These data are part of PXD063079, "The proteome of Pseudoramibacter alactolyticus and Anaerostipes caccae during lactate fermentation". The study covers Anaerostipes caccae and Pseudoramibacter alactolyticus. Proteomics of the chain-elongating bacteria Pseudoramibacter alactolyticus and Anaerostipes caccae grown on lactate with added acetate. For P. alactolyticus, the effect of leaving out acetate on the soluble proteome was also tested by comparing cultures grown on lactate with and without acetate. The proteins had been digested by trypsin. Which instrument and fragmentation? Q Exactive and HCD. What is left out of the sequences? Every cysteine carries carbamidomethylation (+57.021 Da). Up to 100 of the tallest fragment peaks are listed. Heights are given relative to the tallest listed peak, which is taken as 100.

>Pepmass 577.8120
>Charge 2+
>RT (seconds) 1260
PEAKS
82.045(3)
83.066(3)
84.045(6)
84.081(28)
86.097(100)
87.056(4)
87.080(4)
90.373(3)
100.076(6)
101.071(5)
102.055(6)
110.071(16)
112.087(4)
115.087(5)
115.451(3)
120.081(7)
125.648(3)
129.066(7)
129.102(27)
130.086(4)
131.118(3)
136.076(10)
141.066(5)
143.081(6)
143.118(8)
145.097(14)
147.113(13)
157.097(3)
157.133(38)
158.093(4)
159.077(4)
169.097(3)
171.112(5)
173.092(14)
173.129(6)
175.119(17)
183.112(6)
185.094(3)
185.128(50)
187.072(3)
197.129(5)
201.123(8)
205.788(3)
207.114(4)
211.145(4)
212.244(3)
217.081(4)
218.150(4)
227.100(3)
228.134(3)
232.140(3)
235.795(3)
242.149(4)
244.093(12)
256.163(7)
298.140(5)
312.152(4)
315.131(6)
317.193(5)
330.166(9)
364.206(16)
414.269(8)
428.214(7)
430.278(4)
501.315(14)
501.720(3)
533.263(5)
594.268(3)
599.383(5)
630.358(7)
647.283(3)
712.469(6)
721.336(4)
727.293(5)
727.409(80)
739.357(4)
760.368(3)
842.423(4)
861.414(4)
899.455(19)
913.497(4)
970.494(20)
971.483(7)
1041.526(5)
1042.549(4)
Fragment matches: y1 +R (175.119) | y3 +AA (317.193) | y4 +I (430.278) | y5 +A (501.315) | y6 +E (630.358) | y7 +P (727.409) | y7^2 (364.206) | y9 +GD (899.455) | y10 +A (970.494) | y11 +A (1041.526) | b2 +LA (185.128) | b3 +A (256.163) | b5 +GD (428.214) | y1-17 (158.093) | a2 (157.133) | internal AG-28 (101.071) | internal AA-28 (115.087) | internal AG (129.066) | internal AA (143.081) | internal PE (227.100) | internal AGD (244.093) | internal PEA (298.140) | internal AAGD (315.131) | imm E-18 (84.045) | imm L/I (86.097) | imm E (102.055) | imm R-17 (112.087)
Best hit: LAAGDPEAIAAR (prob. 99%)
Modifications: none | Calculated mass: 1153.6091 Da | Precursor error: +0.3 ppm | Explained intensity: 57% | Protein match: UDP-N-acetylenolpyruvoylglucosamine reductase (murB, E6ME16) | Residues: 194-205 | Taxon: Pseudoramibacter alactolyticus | Measured neutral mass: 1153.609 Da | Residues whose order the peaks leave open: G4-D5